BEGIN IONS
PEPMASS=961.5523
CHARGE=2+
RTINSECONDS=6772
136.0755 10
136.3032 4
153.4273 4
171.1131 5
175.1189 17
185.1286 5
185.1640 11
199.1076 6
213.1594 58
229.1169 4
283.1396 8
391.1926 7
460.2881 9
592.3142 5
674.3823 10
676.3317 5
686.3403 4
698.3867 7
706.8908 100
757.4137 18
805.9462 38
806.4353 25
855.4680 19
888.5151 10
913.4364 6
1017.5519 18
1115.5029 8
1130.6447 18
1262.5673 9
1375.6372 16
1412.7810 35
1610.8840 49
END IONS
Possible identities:
  VLVPTPGQLETIVDTIAR (confident, 99%)
Modified residues: none | Calculated monoisotopic mass: 1921.0884 Da | Mass error: +0.8 ppm | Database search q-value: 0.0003 | Residues the ladder does not order: V1-L2, P6-Q8, T11-I12, V13-D14, T15-A17
Fragment ions: int(PT-CO) (171.11), y1 (175.12), int(IA) (185.13), a2 (185.16), int(PT) (199.11), b2 (213.16), int(PGQ) (283.14), y4 (460.29), y6 (674.38), y13^2 (706.89), y14^2 (757.41), y15^2 (805.95), y16^2 (855.47), y8 (888.52), y9 (1017.55), y10 (1130.64), y13 (1412.78), y15 (1610.88)
Likely also present: VM(ox)RPGEPPTVEAASALFDSLFFDSER, 3+, precursor 962.13. Ions: y3 (391.19), y7 (913.44), y9 (1115.50), y10 (1262.57)

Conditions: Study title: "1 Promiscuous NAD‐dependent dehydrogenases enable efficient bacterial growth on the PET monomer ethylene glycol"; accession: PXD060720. The sample was sourced from Paracoccus denitrificans SD1. The sample: material: cells. Proteolysis: trypsin. Precursors were fragmented using HCD; instrument: Orbitrap Exploris 480.